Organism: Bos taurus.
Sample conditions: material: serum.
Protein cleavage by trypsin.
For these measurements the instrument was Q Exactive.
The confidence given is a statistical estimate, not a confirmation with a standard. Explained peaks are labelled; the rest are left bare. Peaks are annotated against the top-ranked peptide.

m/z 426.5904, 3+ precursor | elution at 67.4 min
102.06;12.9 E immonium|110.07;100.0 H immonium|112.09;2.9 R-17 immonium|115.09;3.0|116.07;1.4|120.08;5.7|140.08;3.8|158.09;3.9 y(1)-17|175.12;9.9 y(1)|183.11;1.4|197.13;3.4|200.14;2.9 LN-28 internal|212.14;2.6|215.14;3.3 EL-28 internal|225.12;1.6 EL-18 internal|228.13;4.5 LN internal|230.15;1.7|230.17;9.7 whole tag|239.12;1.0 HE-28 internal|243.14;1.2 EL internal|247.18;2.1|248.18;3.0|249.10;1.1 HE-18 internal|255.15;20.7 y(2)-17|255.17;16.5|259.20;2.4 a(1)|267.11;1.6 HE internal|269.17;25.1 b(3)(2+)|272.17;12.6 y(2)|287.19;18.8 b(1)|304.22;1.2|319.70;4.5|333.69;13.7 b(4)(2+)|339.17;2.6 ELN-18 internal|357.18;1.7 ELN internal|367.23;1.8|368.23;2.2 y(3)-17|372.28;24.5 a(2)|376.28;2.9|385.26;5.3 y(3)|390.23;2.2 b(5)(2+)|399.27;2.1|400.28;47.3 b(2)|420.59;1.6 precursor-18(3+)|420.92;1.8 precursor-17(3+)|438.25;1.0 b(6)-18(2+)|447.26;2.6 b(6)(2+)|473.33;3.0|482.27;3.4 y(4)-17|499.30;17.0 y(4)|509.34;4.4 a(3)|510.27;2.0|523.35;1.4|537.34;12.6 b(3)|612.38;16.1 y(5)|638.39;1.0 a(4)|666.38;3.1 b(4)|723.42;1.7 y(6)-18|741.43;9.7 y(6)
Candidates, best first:
#1 (+229.16)-GIHELNLPR [99%]
PTMs: a TMT 6/10/11-plex tag on the N-terminus
Monoisotopic mass: 1276.7455 Da
Precursor mass error: +3.1 ppm
Matched intensity: 87%
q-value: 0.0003
From protein: Serpin A3-8 (SERPINA3-8, A6QPQ2)
Position in protein: 304-312